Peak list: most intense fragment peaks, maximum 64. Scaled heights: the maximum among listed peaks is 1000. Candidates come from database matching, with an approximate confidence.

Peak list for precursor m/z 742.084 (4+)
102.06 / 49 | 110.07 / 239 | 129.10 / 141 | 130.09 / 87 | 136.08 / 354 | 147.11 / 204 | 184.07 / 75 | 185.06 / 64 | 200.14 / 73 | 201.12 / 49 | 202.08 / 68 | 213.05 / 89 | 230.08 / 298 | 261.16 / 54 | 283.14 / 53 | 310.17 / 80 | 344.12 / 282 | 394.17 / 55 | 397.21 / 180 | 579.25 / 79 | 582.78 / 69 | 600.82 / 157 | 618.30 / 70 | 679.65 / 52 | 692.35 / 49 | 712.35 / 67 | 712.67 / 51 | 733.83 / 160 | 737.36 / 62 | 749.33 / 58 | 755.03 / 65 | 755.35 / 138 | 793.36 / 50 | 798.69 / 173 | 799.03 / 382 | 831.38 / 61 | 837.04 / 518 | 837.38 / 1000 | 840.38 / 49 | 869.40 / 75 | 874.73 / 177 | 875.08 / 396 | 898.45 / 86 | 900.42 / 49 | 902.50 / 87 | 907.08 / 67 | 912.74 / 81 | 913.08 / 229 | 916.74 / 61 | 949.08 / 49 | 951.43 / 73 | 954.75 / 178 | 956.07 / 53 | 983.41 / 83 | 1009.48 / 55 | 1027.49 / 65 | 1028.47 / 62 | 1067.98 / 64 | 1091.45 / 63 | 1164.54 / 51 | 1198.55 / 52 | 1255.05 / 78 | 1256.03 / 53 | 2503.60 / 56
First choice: NN[Deamidated]NIDMEVERPSNSEAHETDTAISYK
How sure: 45%
Other candidates: N[Deamidated]NNIDMEVERPSNSEAHETDTAISYK, probability 45%
These differ only in where the modification sits.
Taxon: Homo sapiens
Precursor neutral mass: 2964.307 Da
Assignments, assuming the first:
* 147.11 = y1
* 310.17 = y2
* 397.21 = y3
* 898.45 = y8
* 1027.49 = y9
* 1164.54 = y10
* 582.78 = y10^2+
* 618.30 = y11^2+
* 755.03 = y20^3+
* 798.69 = y21^3+
* 1255.05 = y22^2+
* 837.04 = y22^3+
* 874.73 = y23^3+
* 912.74 = y24^3+
* 230.08 = b2
* 344.12 = b3
* 129.10 = y1-H2O
* 130.09 = y1-NH3
* 1009.48 = y9-H2O
* 213.05 = b2-NH3
* 202.08 = a2
* 201.12 = internal IS
* 102.06 = imm. E
* 110.07 = imm. H
* 136.08 = imm. Y
* 799.03 = y21^3+ iso1
* 837.38 = y22^3+ iso1
* 875.08 = y23^3+ iso1
* 913.08 = y24^3+ iso1

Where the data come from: The sample was obtained from Homo sapiens. Conditions of this sample: method: Q Exactive, LC-MS/MS. Digest: trypsin. The peptide ions were fragmented by HCD.